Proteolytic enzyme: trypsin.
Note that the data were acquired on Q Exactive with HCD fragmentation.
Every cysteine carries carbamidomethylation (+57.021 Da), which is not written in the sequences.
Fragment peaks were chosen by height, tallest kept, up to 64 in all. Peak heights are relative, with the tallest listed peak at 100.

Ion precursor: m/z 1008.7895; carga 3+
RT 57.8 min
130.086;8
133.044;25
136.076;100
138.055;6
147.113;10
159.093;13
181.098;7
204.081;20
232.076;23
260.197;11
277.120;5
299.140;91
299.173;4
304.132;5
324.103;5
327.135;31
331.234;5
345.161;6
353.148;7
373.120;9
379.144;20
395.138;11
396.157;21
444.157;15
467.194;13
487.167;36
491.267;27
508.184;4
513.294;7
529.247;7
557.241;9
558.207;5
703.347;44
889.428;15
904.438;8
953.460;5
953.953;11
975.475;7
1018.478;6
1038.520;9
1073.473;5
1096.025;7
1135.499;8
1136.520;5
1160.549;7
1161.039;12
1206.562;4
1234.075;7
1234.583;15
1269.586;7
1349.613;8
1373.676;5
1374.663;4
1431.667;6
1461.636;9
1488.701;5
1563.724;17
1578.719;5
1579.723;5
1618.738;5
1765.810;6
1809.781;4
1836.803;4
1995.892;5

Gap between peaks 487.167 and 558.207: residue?
The gap amounts to 71.040; the matching residue is alanine (A) at residue mass 71.037.

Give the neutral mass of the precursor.
Subtract 1.00728 from the m/z and multiply the result by 3: 3023.347 Da.

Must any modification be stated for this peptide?
No, none.

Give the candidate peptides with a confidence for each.
YYCAFEDGIWRPPYSTEWPDCAIK (99%)

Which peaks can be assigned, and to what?
136.076,immonium Y
299.140,a2
703.347,y6
487.167,b3
327.135,b2
491.267,y4
133.044,immonium C(cam)
232.076,internal-CA
204.081,internal-CA-CO
379.144,internal-CAF
1563.724,y13
1234.583,y20(2+) 13C
889.428,y7
444.157,internal-PDCA
159.093,immonium W
395.138,internal-YCA
260.197,y2
147.113,y1
1038.520,y17(2+)
557.241,internal-PDCAI
1461.636,b11
373.120,internal-PDC
1349.613,y22(2+)
130.086,y1-NH3
1234.075,y20(2+)
513.294,internal-GIWR
1160.549,y19(2+)
1096.025,y18(2+)
1269.586,y21(2+)
345.161,internal-CAI
1018.478,y8
953.460,y15(2+)
331.234,y3
277.120,internal-FE
558.207,b4
324.103,internal-YC
1206.562,y10

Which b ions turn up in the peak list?
b2, b3, b4 and b11.

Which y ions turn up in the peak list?
y1, y2, y3, y4, y6, y7, y8, y10, y13, y15, y17, y18, y19, y20, y21 and y22.

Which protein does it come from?
Sushi, von Willebrand factor type A, EGF and pentraxin domain-containing protein 1 (Svep1, A2AVA0), residues 767 to 790.

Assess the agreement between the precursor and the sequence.
Referenced to the computed m/z of 1008.7826, the error is +6.9 ppm.